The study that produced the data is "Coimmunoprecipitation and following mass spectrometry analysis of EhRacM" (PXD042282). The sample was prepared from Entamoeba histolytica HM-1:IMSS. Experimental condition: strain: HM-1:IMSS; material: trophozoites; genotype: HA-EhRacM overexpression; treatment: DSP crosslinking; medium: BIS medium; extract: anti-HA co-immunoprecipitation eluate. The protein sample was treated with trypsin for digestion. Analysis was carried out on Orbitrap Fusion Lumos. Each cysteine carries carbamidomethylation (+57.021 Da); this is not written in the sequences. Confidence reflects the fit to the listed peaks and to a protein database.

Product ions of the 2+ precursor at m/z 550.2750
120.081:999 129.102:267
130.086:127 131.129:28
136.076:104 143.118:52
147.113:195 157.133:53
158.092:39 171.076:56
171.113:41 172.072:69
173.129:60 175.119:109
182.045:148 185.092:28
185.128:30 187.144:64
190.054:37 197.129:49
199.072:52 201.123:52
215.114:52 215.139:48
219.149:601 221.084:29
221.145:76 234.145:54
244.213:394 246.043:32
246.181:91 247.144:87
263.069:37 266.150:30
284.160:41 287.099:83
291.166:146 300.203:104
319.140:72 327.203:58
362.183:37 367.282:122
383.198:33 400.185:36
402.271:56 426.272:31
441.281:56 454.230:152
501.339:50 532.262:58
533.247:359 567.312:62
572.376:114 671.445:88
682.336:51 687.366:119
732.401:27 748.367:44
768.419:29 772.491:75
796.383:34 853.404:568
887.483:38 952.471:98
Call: FVGNDLYGSK
Est. probability: 0.99
Mods: none
Intensity explained: 54%
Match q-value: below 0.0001
Measured neutral mass: 1098.535 Da
Residues the ladder does not order: none
Identified fragments:
m/z 120.081: imm. F
m/z 129.102: y1-H2O
m/z 130.086: y1-NH3
m/z 136.076: imm. Y
m/z 147.113: y1
m/z 172.072: internal-GN
m/z 219.149: a2
m/z 234.145: y2
m/z 247.144: b2
m/z 284.160: y5++
m/z 287.099: internal-GND
m/z 291.166: y3
m/z 400.185: internal-GNDL
m/z 454.230: y4
m/z 567.312: y5
m/z 682.336: y6
m/z 796.383: y7
m/z 853.404: y8
m/z 952.471: y9